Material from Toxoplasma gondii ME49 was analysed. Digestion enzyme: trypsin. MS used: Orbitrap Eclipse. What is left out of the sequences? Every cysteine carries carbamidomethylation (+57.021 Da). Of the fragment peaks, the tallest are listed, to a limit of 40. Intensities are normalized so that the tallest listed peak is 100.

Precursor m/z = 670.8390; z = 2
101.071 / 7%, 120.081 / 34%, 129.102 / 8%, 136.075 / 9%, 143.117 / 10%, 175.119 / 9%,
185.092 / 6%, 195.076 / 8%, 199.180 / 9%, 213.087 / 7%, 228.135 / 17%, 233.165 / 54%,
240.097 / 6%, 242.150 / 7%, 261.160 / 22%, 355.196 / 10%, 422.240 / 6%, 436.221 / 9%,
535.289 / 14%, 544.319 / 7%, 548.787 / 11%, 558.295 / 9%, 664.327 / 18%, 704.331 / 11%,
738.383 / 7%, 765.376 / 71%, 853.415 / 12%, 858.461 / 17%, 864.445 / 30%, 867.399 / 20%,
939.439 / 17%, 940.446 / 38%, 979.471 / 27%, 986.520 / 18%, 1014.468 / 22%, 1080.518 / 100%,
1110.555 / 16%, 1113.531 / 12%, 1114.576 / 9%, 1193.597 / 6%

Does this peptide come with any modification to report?
The answer is no.

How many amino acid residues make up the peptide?
A total of 12 residues.

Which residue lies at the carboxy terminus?
Arginine, written R.

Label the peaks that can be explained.
immonium F = 120.081 | y1 = 175.119 | a2 = 233.165 | b2 = 261.160 | y4 = 436.221 | y5 = 535.289 | b5-18 = 558.295 | y6 = 664.327 | y7 = 765.376 | y8 = 864.445 | y9 = 979.471 | y10 = 1080.518 | y11 = 1193.597

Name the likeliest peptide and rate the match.
FLTDVTEVSSSR
Estimated probability: 0.99
Probable co-eluting peptide: LLQQWQQQIR, 2+, precursor 670.88. Ions: y4 = 544.319 | y6 = 858.461 | y7 = 986.520 | y8 = 1114.576